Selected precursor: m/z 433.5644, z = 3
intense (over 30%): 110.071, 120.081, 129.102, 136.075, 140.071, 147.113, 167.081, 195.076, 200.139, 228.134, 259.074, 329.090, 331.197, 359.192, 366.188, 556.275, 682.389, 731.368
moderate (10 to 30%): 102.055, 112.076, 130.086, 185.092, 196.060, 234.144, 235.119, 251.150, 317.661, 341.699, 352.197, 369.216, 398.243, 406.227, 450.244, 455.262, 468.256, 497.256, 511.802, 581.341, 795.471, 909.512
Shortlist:
#1 EM(ox)INLTLHPSK	0.99
PTMs: oxidation on M2; Error: +1.0 ppm; Matched intensity: 65%
Fragment assignments:
a1	102.06
imm H	110.07
y1-H2O	129.10
y1-NH3	130.09
y1	147.11
PS-H2O internal	167.08
PS internal	185.09
IN-CO internal	200.14
IN internal	228.13
y2	234.14
HP internal	235.12
LH internal	251.15
b2-H2O	259.07
y3	331.20
y6²⁺	341.70
TLH internal	352.20
y7²⁺	398.24
y4-H2O	450.24
y8²⁺	455.26
y4	468.26
y9²⁺	511.80
y5	581.34
y6	682.39
y7	795.47
y8	909.51

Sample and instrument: Conditions of this sample: run type: standard; material: synthetic tryptic peptide pool. The instrument was Orbitrap Fusion ETD, and the fragmentation method was HCD. Origin: chemical peptide synthesis.